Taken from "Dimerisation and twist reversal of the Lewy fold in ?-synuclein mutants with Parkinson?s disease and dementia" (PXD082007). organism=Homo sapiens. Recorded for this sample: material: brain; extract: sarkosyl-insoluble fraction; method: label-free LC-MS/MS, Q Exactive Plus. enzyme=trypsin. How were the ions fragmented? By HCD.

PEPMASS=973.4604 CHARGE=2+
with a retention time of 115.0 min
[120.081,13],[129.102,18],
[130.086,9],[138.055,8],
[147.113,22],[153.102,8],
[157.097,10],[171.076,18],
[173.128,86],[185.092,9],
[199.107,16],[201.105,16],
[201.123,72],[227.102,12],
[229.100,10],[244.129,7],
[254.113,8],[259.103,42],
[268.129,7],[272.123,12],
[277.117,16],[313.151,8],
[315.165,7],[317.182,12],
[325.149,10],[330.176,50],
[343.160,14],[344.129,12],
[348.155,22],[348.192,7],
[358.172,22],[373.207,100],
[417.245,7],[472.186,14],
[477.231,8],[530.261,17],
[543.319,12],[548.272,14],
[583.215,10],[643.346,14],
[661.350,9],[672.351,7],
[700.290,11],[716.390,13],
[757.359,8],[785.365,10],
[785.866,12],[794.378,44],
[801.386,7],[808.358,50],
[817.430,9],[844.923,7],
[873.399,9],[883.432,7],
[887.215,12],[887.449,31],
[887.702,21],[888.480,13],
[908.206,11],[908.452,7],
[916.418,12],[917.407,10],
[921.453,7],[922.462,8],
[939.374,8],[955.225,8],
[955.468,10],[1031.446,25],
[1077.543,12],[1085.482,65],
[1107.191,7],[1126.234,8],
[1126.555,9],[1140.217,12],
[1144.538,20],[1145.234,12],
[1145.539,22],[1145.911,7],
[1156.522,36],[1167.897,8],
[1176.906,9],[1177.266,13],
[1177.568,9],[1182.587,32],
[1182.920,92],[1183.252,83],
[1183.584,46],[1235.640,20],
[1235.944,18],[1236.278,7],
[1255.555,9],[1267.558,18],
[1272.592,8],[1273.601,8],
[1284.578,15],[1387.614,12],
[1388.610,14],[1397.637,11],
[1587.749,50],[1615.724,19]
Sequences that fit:
#1 TVFEALQ(+0.98)APAC(+57.02)HENMVK (confidence 0.50)
#2 TVFEALQAPAC(+57.02)HENMVK isolated at M+1 (confidence 0.45)
Either deamidation, or the instrument picked a heavier isotope.
Protein's organism: Homo sapiens
Observed mass: 1944.906 Da
Matched peaks (top candidate): y1 (147.113); y6 (757.359); y7 (917.407); y9 (1085.482); y10 (1156.522); y15++ (873.399); b2 (201.123); b3 (348.192); b4 (477.231); b5 (548.272); b6 (661.350); b14++ (785.365); y1-H2O (129.102); y1-NH3 (130.086); y11-H2O (1267.558); b3-H2O (330.176); b5-H2O (530.261); b6-H2O (643.346); a2 (173.128); FEA internal (348.155); imm. F (120.081); b14++ 13C (785.866)